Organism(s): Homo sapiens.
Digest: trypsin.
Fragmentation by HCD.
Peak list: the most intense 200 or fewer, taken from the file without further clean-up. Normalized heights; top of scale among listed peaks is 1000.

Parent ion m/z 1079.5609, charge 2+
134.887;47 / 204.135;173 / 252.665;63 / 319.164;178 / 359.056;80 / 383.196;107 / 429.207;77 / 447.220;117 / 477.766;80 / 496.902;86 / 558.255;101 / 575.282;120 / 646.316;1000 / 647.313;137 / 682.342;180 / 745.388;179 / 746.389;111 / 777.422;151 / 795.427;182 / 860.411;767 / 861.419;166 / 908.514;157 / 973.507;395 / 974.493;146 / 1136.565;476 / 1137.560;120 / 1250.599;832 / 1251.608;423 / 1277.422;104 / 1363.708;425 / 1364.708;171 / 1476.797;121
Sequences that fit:
#1 GLEGPLDLINYIDVAQQDGK, probability 0.99
Mods: none | Precursor error: +5.5 ppm | Matched intensity: 90% | Backbone bonds with an ion: 12 of 19 | Protein: Integrin beta-1-binding protein 1 (ITGB1BP1, O14713) | Residues: 81-100 | Order not shown by the fragments: G1-D7, G19-K20
Fragment assignments:
y6 646.316
y11 1250.599
y8 860.411
y10 1136.565
y12 1363.708
y11 13C 1251.608
y9 973.507
b8 795.427
b7 682.342
y7 745.388
y3 319.164
y2 204.135
y12 13C 1364.708
y8 13C 861.419
b9 908.514
b8-18 777.422
y13 1476.797
y10 13C 1137.560
y5 575.282
y4 447.220
y7 13C 746.389
internal GPLD 383.196
y5-17 558.255
y4-18 429.207